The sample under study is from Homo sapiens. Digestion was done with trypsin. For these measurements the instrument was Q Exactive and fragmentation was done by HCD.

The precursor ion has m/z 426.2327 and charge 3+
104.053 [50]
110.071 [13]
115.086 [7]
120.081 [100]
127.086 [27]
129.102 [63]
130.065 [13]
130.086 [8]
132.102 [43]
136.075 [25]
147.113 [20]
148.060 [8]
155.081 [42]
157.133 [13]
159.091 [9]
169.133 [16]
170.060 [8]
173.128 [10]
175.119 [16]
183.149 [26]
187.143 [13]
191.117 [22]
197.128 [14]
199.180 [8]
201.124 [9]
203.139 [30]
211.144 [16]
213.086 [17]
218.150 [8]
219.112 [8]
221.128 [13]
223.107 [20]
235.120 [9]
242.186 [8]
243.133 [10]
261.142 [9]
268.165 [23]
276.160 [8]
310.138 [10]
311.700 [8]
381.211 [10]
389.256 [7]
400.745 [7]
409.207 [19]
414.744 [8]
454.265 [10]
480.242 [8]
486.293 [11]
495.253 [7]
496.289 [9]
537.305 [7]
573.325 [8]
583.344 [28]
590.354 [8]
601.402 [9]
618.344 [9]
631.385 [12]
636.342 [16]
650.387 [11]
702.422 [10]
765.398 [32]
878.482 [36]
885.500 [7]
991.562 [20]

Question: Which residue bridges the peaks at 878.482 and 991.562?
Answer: Delta = 113.080; match: leucine or isoleucine (L/I) (residue mass 113.084).

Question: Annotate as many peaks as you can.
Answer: y1 +E (148.06), y2 +L (261.14), y4 +PH (495.25), y6 +NR (765.40), y7 +I (878.48), y8 +L (991.56), y8^2+ (496.29), y10^2+ +GP (573.33), y2-H2O (243.13), imm M (104.05), imm H (110.07)

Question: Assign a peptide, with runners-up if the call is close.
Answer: {"MGPLINRPHLE": "near certain"}